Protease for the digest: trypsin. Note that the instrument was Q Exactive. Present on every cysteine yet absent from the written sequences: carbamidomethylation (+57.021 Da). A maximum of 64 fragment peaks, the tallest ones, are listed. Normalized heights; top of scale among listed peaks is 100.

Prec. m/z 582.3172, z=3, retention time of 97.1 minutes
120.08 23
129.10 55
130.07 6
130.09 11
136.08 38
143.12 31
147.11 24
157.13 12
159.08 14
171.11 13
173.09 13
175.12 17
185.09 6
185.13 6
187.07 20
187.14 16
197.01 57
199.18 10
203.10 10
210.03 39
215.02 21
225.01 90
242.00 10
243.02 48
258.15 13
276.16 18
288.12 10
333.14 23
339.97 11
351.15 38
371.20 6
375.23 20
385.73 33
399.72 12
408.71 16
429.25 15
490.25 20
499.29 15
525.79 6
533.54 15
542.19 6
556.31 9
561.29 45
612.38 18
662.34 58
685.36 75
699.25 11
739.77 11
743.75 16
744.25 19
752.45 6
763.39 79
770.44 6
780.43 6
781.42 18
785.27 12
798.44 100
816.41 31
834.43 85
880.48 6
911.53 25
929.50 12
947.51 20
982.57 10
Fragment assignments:
m/z 798.44: b7
m/z 834.43: y8
m/z 763.39: y7
m/z 685.36: b6
m/z 662.34: y6
m/z 129.10: y1-H2O
m/z 561.29: y5
m/z 816.41: y8-H2O
m/z 911.53: b8
m/z 147.11: y1
m/z 490.25: y4
m/z 947.51: y9
m/z 375.23: y3
m/z 187.07: b2
m/z 781.42: b7-NH3
m/z 276.16: y2
m/z 408.71: y8-H2O^2
m/z 499.29: internal ELKQ
m/z 159.08: a2
m/z 258.15: y2-H2O
m/z 173.09: internal AT
m/z 399.72: b7^2
m/z 929.50: y9-H2O
m/z 157.13: internal LA-CO
m/z 130.09: y1-NH3
m/z 288.12: internal TAD
m/z 982.57: b9
m/z 203.10: internal TT
m/z 556.31: b5
m/z 185.09: internal TT-H2O
m/z 770.44: a7
m/z 185.13: internal LA
m/z 780.43: b7-H2O
m/z 371.20: internal QEL
Sequence: GELKQELLATTADVEK - 99%
Chemical formula: C75H129N19O28
Precursor error: +2.5 ppm
Matched intensity: 57%
Bonds covered: 12 of 15
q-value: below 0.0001
Measured neutral mass: 1743.930 Da
Order not fixed by the main ion series: G1-E2, L3-Q5